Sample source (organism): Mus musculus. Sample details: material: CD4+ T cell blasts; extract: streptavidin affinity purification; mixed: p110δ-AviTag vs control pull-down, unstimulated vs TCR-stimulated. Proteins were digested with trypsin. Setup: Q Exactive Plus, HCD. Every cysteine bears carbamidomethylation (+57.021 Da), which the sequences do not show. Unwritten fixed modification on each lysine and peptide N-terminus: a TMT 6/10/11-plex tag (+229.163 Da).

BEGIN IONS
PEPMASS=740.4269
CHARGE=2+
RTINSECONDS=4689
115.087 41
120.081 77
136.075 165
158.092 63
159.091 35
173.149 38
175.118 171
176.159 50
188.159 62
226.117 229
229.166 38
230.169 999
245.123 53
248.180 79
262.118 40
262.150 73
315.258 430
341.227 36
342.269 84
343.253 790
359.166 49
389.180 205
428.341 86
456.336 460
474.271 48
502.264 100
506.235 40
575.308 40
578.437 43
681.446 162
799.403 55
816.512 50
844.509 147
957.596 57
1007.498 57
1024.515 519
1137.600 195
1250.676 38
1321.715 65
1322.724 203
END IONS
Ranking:
1) ILPQYIFNSR | 99%
Molecular formula: C67[13C]4H111N16[15N]O17
Theoretical neutral mass: 1478.8448 Da
Precursor error: -3.8 ppm
Backbone bonds with an ion: 7 of 9
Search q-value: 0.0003
Neutral mass: 1478.839 Da
Matched peaks:
120.08 immonium F
136.08 immonium Y
158.09 y1-NH3
175.12 y1
226.12 int. PQ
230.17 whole tag
245.12 y2-NH3
262.12 int. FN
262.15 y2
315.26 a1
343.25 b1
359.17 y3-NH3
389.18 int. PQY
428.34 a2
456.34 b2
502.26 int. LPQY
506.24 y4-NH3
681.45 b4
799.40 y6
816.51 a5
844.51 b5
957.60 b6
1007.50 y8-NH3
1024.52 y8
1137.60 y9